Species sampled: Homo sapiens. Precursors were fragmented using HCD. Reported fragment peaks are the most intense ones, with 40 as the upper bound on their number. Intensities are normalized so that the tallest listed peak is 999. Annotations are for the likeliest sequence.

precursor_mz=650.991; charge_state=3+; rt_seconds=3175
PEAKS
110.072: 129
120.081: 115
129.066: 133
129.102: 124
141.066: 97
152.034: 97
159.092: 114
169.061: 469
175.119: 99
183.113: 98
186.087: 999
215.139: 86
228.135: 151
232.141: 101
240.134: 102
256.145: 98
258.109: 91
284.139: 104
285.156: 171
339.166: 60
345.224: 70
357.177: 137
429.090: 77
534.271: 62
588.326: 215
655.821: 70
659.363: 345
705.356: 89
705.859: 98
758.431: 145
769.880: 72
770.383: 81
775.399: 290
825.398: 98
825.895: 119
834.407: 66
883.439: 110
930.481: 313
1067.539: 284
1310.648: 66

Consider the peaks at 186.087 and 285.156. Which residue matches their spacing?
Gap of 99.069 observed, consistent with residue mass 99.068 for valine (V).

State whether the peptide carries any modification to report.
No.

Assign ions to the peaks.
imm. H: 110.072
int AG: 129.066
imm. W: 159.092
b2-NH3: 169.061
b2: 186.087
int QV: 228.135
y2: 232.141
int QE: 258.109
b3: 285.156
int VQE-H2O: 339.166
int VQE: 357.177
y10 2+: 534.271
y5: 588.326
y12 2+: 655.821
y13 2+: 705.356
y13 2+ M+1: 705.859
y14 2+: 769.880
y14 2+ M+1: 770.383
y15-NH3 2+: 825.398
y15-NH3 2+ M+1: 825.895
y16 2+: 883.439
y9: 930.481
y10: 1067.539
y12: 1310.648

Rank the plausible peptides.
GQVQEVGWHDVAGWLGRG - 98%

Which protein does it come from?
ATP-dependent 6-phosphofructokinase, liver type (PFKL, P17858), residues 445 to 462.